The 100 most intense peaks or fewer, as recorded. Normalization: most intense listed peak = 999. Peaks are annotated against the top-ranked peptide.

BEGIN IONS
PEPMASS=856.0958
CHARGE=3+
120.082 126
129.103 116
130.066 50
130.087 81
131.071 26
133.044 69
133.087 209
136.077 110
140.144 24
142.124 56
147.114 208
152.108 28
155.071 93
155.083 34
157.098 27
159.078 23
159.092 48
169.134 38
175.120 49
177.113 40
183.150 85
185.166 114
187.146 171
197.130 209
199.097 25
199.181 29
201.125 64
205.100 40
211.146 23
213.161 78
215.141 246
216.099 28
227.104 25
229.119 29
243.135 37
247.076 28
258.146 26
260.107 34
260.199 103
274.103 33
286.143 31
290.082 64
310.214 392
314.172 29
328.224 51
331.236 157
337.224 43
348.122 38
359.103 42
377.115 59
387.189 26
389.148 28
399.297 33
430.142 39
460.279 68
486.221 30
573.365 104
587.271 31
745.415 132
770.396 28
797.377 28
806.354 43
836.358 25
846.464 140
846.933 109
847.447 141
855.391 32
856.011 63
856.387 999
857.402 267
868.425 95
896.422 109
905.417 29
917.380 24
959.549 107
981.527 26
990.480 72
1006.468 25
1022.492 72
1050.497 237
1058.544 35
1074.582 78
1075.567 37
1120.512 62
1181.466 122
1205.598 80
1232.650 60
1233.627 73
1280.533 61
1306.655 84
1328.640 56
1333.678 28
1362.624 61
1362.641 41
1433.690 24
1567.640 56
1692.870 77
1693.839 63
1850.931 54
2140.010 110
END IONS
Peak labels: -
What it could be: unassigned
Observed mass: 2565.266 Da

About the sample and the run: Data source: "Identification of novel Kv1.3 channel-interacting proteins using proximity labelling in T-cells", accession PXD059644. Origin (species): Homo sapiens. Sample conditions: strain: Jurkat clone E6-1; material: cells; medium: RPMI-1640 with 10% FBS. The protein sample was treated with trypsin for digestion. Spectra were acquired on Q Exactive. Note that fragments of known charge are reported as if singly charged.